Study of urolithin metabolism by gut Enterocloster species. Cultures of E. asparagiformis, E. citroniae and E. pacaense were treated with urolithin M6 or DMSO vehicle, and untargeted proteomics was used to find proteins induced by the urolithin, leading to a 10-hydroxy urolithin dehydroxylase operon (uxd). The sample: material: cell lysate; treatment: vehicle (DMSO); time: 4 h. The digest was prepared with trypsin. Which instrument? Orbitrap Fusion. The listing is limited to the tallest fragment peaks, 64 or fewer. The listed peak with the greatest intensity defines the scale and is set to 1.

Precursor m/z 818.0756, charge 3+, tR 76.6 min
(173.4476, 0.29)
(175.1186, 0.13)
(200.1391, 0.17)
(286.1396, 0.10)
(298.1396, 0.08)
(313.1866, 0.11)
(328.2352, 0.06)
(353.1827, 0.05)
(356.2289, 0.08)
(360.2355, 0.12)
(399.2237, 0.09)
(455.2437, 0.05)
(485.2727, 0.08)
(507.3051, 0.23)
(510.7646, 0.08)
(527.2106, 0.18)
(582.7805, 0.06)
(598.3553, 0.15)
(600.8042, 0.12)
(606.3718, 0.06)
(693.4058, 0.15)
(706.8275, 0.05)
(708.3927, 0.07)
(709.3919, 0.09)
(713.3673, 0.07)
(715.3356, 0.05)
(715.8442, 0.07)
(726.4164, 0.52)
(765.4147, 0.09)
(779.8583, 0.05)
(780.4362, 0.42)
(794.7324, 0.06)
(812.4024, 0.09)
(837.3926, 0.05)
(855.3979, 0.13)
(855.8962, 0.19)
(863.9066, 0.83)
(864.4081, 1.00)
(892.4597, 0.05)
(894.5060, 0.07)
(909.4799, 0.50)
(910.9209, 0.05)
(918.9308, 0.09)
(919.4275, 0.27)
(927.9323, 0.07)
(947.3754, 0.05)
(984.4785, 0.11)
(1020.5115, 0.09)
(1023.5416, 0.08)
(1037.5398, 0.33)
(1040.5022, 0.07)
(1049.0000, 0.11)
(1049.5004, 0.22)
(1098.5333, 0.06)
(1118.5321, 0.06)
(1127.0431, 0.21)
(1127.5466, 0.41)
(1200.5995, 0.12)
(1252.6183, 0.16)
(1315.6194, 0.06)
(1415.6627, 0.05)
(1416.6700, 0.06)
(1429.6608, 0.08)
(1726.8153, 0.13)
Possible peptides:
- AKGVELQPAENDYQESSVFGKR (very strong)
Theoretical neutral mass: 2451.2030 Da | Error: +0.8 ppm | Share of listed intensity explained: 88% | Backbone bonds with an ion: 18 of 21 | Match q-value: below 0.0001 | Order not shown by the fragments: A1-K2, P8-A9, G20-K21
Peak labels:
(173.4476, 0.29) unknown
(175.1186, 0.13) y1
(200.1391, 0.17) b2
(286.1396, 0.10) internal GVE
(298.1396, 0.08) internal PAE
(313.1866, 0.11) unknown
(328.2352, 0.06) a4
(353.1827, 0.05) unknown
(356.2289, 0.08) b4
(360.2355, 0.12) y3
(399.2237, 0.09) internal GVEL
(455.2437, 0.05) y8^2+
(485.2727, 0.08) b5
(507.3051, 0.23) y4
(510.7646, 0.08) y9-NH3^2+
(527.2106, 0.18) internal PAEND
(582.7805, 0.06) unknown
(598.3553, 0.15) b6
(600.8042, 0.12) y10^2+
(606.3718, 0.06) y5
(693.4058, 0.15) y6
(706.8275, 0.05) y12-NH3^2+
(708.3927, 0.07) unknown
(709.3919, 0.09) b7-NH3
(713.3673, 0.07) unknown
(715.3356, 0.05) y12^2+
(715.8442, 0.07) unknown
(726.4164, 0.52) b7
(765.4147, 0.09) unknown
(779.8583, 0.05) y13^2+
(780.4362, 0.42) y7
(794.7324, 0.06) unknown
(812.4024, 0.09) precursor-NH3^3+
(837.3926, 0.05) unknown
(855.3979, 0.13) y15-NH3^2+
(855.8962, 0.19) y15-NH3^2+ 13C
(863.9066, 0.83) y15^2+
(864.4081, 1.00) y15^2+ 13C
(892.4597, 0.05) y8-NH3
(894.5060, 0.07) b9
(909.4799, 0.50) y8
(910.9209, 0.05) unknown
(918.9308, 0.09) y16-H2O^2+
(919.4275, 0.27) y16-NH3^2+
(927.9323, 0.07) y16^2+
(947.3754, 0.05) unknown
(984.4785, 0.11) y17^2+
(1020.5115, 0.09) y9-NH3
(1023.5416, 0.08) b10
(1037.5398, 0.33) y9
(1040.5022, 0.07) unknown
(1049.0000, 0.11) y18^2+
(1049.5004, 0.22) y18^2+ 13C
(1098.5333, 0.06) y19^2+
(1118.5321, 0.06) y20-NH3^2+
(1127.0431, 0.21) y20^2+
(1127.5466, 0.41) y20^2+ 13C
(1200.5995, 0.12) y10
(1252.6183, 0.16) b12
(1315.6194, 0.06) y11
(1415.6627, 0.05) unknown
(1416.6700, 0.06) unknown
(1429.6608, 0.08) y12
(1726.8153, 0.13) y15